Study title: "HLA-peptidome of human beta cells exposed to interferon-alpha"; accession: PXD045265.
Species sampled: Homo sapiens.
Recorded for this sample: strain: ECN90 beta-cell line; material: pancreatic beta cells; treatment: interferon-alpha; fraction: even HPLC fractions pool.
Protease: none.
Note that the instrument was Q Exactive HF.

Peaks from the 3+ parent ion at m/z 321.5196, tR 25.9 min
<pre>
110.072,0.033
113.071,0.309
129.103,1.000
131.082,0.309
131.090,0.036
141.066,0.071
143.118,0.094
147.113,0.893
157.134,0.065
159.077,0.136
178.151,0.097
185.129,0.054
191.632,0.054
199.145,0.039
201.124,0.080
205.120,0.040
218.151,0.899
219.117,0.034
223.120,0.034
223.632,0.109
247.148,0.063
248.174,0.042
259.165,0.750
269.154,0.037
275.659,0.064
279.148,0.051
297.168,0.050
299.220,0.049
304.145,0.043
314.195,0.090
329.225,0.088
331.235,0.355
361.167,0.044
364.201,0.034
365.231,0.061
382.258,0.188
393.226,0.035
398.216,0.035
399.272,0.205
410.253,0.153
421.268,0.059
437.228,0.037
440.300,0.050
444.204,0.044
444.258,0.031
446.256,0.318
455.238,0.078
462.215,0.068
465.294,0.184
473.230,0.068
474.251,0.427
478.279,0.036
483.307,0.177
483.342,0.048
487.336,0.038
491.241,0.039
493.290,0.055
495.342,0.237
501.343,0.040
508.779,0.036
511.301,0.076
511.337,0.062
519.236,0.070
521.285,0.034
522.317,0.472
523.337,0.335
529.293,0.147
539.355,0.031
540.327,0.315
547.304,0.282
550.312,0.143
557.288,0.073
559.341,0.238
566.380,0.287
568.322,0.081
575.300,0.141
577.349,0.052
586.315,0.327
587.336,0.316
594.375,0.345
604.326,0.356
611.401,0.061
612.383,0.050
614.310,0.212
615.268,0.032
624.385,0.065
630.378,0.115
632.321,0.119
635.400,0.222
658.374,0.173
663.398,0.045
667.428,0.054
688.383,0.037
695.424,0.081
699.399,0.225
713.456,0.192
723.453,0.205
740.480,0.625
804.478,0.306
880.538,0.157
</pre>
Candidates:
- GTM(+15.99)RGIIAK (prob. 99%)
PTMs: oxidation on M3
Calculated monoisotopic mass: 961.5379 Da
Cleavages seen: 7 of 8
Protein: Very long-chain specific acyl-CoA dehydrogenase, mitochondrial (ACADVL, P49748)
Interpreted peaks:
129.103	y1-H2O
218.151	y2
147.113	y1
740.480	y7-CH4SO
474.251	internal M(+15.99)RGI
604.326	a6
331.235	y3
131.082	a2
804.478	y7
614.310	b6-H2O
159.077	b2
632.321	b6
329.225	y6²⁺
568.322	b6-CH4SO
201.124	y2-NH3
455.238	b5-CH4SO
141.066	b2-H2O
519.236	b5
462.215	b4
440.300	internal RGII
444.204	b4-H2O
361.167	internal M(+15.99)RG
501.343	y5
491.241	a5
398.216	b4-CH4SO
364.201	b7-H2O²⁺
444.258	y8-H2O²⁺